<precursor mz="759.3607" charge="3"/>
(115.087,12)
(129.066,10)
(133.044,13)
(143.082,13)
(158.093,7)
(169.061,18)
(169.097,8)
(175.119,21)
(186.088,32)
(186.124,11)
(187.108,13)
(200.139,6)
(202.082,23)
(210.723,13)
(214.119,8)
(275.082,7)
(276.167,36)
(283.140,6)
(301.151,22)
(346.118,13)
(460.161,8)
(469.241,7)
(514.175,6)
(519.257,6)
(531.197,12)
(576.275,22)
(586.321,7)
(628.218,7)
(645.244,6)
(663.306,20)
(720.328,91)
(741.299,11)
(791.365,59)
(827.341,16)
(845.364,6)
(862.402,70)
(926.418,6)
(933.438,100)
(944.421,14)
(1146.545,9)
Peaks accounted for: 175.12 (y1 +R) | 276.17 (y2 +T) | 519.26 (y4 +NE) | 576.28 (y5 +G) | 663.31 (y6 +S) | 720.33 (y7 +G) | 791.37 (y8 +A) | 862.40 (y9 +A) | 933.44 (y10 +A) | 1146.55 (y12 +NV) | 186.09 (b2 +GQ) | 346.12 (b3 +C[Carbamidomethyl]) | 460.16 (b4 +N) | 531.20 (b5 +A) | 645.24 (b6 +N) | 845.36 (b8 +IS) | 944.42 (b9 +V) | 169.06 (b2-NH3) | 514.18 (b5-NH3) | 628.22 (b6-NH3) | 741.30 (b7-NH3) | 827.34 (b8-H2O) | 926.42 (b9-H2O) | 158.09 (a2) | 115.09 (internal AA-CO) | 129.07 (internal AG) | 143.08 (internal AA) | 169.10 (internal SV-H2O) | 186.12 (internal NV-CO) | 187.11 (internal SV) | 202.08 (internal SN) | 214.12 (internal NV) | 275.08 (internal C[Carbamidomethyl]N) | 283.14 (internal VSN-H2O) | 301.15 (internal VSN) | 133.04 (immonium C(cam))
Possible identities:
1) GQC[Carbamidomethyl]NANISVVSNVAAAGSGNETR - 99%
PTMs: carbamidomethylation on C3
Chemical formula: C89H150N32O36S
Error: -0.4 ppm
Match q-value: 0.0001
Organism: Cupriavidus necator
Precursor neutral mass: 2275.060 Da
Residues whose order the peaks leave open: G1-Q2, I7-S8, V10-S11, N12-V13, N20-E21

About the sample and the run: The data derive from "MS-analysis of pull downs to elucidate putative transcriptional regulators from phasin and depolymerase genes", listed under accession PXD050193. Sample from Cupriavidus necator H16. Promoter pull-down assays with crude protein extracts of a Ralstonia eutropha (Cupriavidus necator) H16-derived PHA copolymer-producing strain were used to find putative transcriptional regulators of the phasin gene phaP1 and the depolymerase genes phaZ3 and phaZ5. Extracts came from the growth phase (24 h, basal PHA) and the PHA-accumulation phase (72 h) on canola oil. Digestion was done with trypsin. Mass spectrometer: Q Exactive HF. Processing: isotope clusters collapsed and converted to charge 1; other peaks left as measured.